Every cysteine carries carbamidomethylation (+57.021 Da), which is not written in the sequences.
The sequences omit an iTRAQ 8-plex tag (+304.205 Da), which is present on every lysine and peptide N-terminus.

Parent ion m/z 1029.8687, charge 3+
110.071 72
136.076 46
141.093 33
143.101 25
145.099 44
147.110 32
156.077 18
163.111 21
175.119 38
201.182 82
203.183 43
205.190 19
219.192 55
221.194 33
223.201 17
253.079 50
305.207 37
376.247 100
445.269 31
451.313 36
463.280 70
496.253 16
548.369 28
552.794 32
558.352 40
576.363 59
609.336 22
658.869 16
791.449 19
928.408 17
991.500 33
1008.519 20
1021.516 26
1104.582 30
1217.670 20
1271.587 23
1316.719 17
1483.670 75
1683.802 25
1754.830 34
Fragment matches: y1 = 451.313, b6 = 991.500, b7 = 1104.582, b8 = 1217.670, b9 = 1316.719, y13-NH3 = 1754.830, imm H = 110.071, imm Y = 136.076
Peptide candidates: {"TENQVDLLVVYAHEGGTTEM(ox)EK": "tentative"}
Precursor neutral mass: 3086.584 Da
Likely co-fragmented peptide: ASIPDLTEGEEYQFR, charge 2, m/z 1030.02; its peaks: y1 = 175.119, b2 = 463.280, b3 = 576.363, y7 = 928.408, y10 = 1271.587, y12 = 1483.670

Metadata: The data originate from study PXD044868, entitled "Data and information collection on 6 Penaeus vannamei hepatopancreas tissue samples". The origin of the sample is Penaeus vannamei. Conditions of this sample: material: hepatopancreas; treatment: white spot syndrome virus infection; time: 12 h post infection. The protein sample was treated with trypsin for digestion. The mass spectrometer used for acquisition was Q Exactive HF.